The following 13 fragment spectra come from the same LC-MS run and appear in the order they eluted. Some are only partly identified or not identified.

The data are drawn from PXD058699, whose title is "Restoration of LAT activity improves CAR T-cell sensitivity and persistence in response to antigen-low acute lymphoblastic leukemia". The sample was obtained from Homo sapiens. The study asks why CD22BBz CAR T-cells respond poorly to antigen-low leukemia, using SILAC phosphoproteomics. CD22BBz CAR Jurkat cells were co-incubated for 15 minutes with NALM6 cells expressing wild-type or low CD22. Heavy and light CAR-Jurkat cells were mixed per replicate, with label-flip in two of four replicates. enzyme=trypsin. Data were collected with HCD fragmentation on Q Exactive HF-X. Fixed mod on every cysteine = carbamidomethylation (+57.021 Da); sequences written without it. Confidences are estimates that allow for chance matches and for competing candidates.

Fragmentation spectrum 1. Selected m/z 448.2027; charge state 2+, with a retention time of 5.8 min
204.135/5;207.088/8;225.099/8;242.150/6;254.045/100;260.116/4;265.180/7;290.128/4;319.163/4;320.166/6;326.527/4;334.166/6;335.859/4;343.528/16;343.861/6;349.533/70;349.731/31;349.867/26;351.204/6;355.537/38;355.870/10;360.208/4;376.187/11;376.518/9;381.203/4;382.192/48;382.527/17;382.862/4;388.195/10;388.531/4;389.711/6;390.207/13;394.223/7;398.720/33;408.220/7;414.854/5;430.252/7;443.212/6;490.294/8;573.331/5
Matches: {"HST(+79.97)PQNK(+4.03)": "40%", "anything else": "60%"}
Assignments:
207.088	b2-H2O
225.099	b2
265.180	y2
490.294	y4
573.331	y5-H3PO4

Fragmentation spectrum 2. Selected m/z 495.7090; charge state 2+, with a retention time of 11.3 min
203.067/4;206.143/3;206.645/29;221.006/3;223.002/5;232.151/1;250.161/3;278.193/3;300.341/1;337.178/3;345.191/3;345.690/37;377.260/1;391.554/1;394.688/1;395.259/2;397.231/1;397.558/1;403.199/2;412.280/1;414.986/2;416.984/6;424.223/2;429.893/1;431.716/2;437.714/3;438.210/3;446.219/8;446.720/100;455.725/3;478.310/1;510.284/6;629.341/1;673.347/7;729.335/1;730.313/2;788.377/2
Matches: {"SDYDR(+6.02)S(+79.97)R(+6.02)": "99%"}
Assignments:
203.067	b2
250.161	y2-H3PO4
345.690	y5-H3PO4++
403.199	y6-H3PO4++
412.280	y3-H3PO4
446.720	precursor-H3PO4++

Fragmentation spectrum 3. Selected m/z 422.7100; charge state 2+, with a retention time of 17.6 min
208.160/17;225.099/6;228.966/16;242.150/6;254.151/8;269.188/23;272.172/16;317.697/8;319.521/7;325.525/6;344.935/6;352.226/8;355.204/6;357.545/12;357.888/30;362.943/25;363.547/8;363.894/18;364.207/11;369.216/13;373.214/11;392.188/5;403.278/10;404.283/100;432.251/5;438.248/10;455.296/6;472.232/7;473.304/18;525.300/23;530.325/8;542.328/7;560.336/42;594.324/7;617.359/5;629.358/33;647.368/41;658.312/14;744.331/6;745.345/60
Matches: {"VSSS(+79.97)PGVK(+4.03)": "95%"}
Assignments:
254.151	int. PGV
404.283	y4
473.304	y5-H3PO4
560.336	y6-H3PO4
647.368	y7-H3PO4
658.312	y6
745.345	y7

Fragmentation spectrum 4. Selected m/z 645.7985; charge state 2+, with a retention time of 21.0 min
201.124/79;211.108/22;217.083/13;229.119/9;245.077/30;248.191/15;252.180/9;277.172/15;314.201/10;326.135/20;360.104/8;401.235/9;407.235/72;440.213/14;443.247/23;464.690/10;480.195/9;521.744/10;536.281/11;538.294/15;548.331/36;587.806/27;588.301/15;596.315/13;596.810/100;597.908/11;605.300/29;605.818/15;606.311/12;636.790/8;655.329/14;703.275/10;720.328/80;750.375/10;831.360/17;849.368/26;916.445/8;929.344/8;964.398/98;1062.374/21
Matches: {"R(+6.02)NPS(+79.97)PDHSYK(+4.03)": "99%"}
Assignments:
277.172	b2
314.201	y2
401.235	y3
440.213	b8-H3PO4++
443.247	b4-H3PO4
480.195	b8-H2O++
521.744	b9-H3PO4++
538.294	y4
596.810	precursor-H3PO4++
636.790	precursor-H2O++
655.329	b6-H3PO4
750.375	y6
916.445	y8-H3PO4

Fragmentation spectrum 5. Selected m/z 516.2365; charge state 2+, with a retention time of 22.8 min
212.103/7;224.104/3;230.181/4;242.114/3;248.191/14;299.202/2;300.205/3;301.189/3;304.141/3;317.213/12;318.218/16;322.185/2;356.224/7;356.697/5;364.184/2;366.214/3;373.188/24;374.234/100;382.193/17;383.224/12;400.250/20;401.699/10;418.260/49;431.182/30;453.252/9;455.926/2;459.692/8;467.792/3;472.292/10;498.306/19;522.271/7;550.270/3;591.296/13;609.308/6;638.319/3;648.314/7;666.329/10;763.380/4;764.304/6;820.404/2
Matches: {"LGPGSS(+79.97)GGSAR(+6.02)": "85%", "LGPGS(+79.97)SGGSAR(+6.02)": "15%"}
Assignments for the first candidate:
212.103	int. GPG
224.104	int. PGS-H2O
242.114	int. PGS
322.185	y3-NH3
382.193	y9-H3PO4++
431.182	y9++
453.252	y5
459.692	y10++
522.271	y6-H3PO4
609.308	y7-H3PO4
666.329	y8-H3PO4
763.380	y9-H3PO4
764.304	y8
820.404	y10-H3PO4

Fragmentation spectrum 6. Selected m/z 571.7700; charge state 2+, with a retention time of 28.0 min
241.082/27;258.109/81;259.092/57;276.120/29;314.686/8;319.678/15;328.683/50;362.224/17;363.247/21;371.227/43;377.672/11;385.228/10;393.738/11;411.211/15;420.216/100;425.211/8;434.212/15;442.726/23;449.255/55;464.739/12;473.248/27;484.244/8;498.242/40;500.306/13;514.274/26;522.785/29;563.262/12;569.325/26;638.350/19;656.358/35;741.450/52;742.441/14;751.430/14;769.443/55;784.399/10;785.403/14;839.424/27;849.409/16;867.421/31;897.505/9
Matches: {"SIR(+6.02)HS(+79.97)SIQE": "90%", "SIR(+6.02)HSS(+79.97)IQE": "10%"}
Assignments for the first candidate:
258.109	y2-H2O
259.092	y2-NH3
276.120	y2
328.683	b6-H3PO4++
363.247	b3
377.672	b6++
385.228	b7-H3PO4++
425.211	b7-H2O++
434.212	b7++
449.255	b8-H3PO4++
498.242	b8++
500.306	b4
522.785	precursor-H3PO4++
563.262	precursor-NH3++
569.325	b5-H3PO4
656.358	b6-H3PO4
769.443	b7-H3PO4
839.424	a7
849.409	b7-H2O
867.421	b7
897.505	b8-H3PO4

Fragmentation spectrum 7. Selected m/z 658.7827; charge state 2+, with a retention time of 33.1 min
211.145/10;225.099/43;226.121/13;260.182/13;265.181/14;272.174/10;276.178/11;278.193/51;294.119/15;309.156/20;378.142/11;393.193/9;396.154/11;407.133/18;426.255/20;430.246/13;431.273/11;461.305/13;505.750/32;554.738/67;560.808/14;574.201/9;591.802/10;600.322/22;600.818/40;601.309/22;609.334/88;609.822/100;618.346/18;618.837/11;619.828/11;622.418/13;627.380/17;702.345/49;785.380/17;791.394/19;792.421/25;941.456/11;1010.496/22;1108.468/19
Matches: {"SHS(+79.97)LS(+79.97)PSPVNK(+4.03)": "50%", "SHS(+79.97)LSPS(+79.97)PVNK(+4.03)": "20%", "S(+79.97)HSLS(+79.97)PSPVNK(+4.03)": "5%", "anything else": "25%"}
Assignments for the first candidate:
225.099	b2
265.181	y2
294.119	b3-H3PO4
461.305	y4
574.201	b5-H3PO4
627.380	y6-H2O

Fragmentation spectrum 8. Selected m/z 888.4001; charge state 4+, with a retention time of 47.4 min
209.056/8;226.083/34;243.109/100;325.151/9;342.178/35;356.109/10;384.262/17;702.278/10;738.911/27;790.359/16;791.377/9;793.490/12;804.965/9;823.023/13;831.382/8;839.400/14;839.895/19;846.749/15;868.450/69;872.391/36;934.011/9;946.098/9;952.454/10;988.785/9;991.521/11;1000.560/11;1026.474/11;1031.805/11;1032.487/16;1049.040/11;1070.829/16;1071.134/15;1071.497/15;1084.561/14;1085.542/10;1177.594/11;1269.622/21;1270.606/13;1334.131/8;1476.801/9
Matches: {"NQVEEDAEDS(+79.97)GEADDEEK(+4.03)PEIHK(+4.03)PGQNSFSK(+4.03)": "90%"}
Assignments:
226.083	b2-NH3
243.109	b2
325.151	b3-NH3
342.178	b3
738.911	y13++
804.965	y14++
868.450	y8
934.011	y16++
946.098	y25+++
991.521	y17++
1000.560	y9
1049.040	y18++
1084.561	y19++
1177.594	y21++
1269.622	y23-H3PO4++
1334.131	y24-H3PO4++
1476.801	y13

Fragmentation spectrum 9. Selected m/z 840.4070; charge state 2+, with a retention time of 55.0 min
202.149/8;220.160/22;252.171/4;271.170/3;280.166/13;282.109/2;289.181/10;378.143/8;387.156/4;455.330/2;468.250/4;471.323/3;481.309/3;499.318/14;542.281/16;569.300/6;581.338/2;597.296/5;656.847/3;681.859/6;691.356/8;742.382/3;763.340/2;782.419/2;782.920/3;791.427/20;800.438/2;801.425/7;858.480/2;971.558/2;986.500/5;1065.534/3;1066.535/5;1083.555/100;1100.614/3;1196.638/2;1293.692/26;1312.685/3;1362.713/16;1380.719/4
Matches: {"TVS(+79.97)PDEITTR(+6.02)PMDK(+4.03)": "50%", "anything else": "50%"}
Assignments:
656.847	y11++
691.356	y12-H3PO4++
791.427	precursor-H3PO4++
858.480	y7
971.558	y8
1100.614	y9
1312.685	y11

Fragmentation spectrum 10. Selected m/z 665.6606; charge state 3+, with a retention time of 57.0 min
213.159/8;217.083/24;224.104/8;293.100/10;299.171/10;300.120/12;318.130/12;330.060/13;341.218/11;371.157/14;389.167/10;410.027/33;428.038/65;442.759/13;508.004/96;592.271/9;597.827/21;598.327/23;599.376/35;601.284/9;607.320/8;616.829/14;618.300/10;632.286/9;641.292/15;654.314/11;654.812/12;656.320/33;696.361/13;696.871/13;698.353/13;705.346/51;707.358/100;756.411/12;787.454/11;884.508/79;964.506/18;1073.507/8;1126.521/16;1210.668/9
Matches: {"TDTAVQATGS(+79.97)VPSTPIAHR(+6.02)": "55%", "TDTAVQAT(+79.97)GSVPSTPIAHR(+6.02)": "35%"}
Assignments for the first candidate:
217.083	b2
299.171	int. AVQ
300.120	b3-H2O
318.130	b3
371.157	b4-H2O
389.167	b4
442.759	y8++
599.376	y5
787.454	y7
884.508	y8
1210.668	y12-H3PO4

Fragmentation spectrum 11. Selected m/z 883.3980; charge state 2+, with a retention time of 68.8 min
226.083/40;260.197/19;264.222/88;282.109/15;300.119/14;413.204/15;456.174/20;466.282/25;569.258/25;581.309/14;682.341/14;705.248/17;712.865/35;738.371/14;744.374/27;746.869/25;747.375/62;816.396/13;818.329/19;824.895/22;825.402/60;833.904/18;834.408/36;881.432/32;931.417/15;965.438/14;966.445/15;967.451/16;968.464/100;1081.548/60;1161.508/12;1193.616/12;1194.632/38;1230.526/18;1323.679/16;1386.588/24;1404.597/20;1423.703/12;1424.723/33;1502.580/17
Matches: {"SSS(+79.97)TELLSHYDSDIK(+4.03)": "65%", "S(+79.97)SSTELLSHYDSDIK(+4.03)": "30%"}
Assignments for the first candidate:
264.222	y2
466.282	y4
581.309	y5
712.865	y12++
744.374	y6
747.375	y13-H3PO4++
834.408	precursor-H3PO4++
881.432	y7
968.464	y8
1081.548	y9
1194.632	y10
1323.679	y11
1404.597	b13-H3PO4
1424.723	y12
1502.580	b13

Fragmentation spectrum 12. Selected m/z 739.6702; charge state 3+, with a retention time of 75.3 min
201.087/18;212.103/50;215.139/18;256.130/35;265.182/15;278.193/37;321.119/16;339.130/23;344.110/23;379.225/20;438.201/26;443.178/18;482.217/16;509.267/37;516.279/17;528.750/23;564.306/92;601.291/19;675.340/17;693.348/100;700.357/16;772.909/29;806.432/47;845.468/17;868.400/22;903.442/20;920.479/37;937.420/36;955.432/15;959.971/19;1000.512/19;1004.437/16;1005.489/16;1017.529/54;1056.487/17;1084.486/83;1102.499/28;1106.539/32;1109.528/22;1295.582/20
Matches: {"EASS(+79.97)VFHQSFPNIEGQNNK(+4.03)": "50%", "EAS(+79.97)SVFHQSFPNIEGQNNK(+4.03)": "30%", "EASSVFHQS(+79.97)FPNIEGQNNK(+4.03)": "20%"}
Assignments for the first candidate:
201.087	b2
212.103	int. PN
265.182	y2
379.225	y3
509.267	y9++
564.306	y5
675.340	y6-H2O
693.348	y6
806.432	y7
868.400	b8-H3PO4
903.442	y8-NH3
920.479	y8
955.432	b9-H3PO4
959.971	y17-H3PO4++
1017.529	y9
1102.499	b10-H3PO4

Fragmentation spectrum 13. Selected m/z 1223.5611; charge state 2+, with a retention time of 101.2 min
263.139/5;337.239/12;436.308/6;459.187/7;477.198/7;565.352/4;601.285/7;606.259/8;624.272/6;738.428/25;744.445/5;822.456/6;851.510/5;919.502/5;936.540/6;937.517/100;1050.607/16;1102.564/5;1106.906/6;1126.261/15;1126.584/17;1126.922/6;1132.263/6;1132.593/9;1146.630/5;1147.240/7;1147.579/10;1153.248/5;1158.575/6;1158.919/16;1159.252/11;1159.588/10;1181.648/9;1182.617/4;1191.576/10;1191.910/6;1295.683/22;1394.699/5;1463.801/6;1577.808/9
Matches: {"ETYTFENS(+79.97)VNMLPSSTEVSVK(+4.03)": "70%", "ETYT(+79.97)FENSVNMLPSSTEVSVK(+4.03)": "10%", "ET(+79.97)YTFENSVNMLPSSTEVSVK(+4.03)": "5%"}
Assignments for the first candidate:
337.239	y3
436.308	y4
477.198	b4-H2O
565.352	y5
601.285	int. PSSTEV
624.272	b5-H2O
822.456	y8-H2O
919.502	y9-H2O
937.517	y9
1050.607	y10
1181.648	y11
1295.683	y12
1577.808	y15-H3PO4